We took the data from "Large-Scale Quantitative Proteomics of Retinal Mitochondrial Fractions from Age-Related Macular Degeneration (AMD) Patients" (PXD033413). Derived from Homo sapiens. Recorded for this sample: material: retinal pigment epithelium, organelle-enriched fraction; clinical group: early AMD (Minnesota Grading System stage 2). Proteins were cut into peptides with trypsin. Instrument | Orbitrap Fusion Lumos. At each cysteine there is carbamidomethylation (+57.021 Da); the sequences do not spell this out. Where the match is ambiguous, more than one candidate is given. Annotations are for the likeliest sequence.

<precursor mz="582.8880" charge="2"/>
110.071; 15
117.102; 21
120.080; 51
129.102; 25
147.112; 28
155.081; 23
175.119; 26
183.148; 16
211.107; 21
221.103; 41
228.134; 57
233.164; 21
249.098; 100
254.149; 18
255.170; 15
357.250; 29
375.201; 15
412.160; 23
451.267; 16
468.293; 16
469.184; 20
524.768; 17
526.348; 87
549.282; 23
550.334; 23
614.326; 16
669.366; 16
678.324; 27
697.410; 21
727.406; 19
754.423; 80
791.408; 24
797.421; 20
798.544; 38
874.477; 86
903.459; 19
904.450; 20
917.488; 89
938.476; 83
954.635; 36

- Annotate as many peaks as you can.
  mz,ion
147.112,y1 +K
357.250,y3 +PL
798.544,y7
954.635,y9 +GV
526.348,y10^2+ +P
129.102,y1-H2O
183.148,a2

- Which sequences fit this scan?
  LPGVSLLKPLK - 99%

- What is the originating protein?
  Ceramide glucosyltransferase (UGCG, Q16739), residues 50 to 60.

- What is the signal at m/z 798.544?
  Identity of m/z 798.544: y7 - the last 7 residues (SLLKPLK), charge 1+.

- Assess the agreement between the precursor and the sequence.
  Expected m/z 582.8894; deviation -2.3 ppm.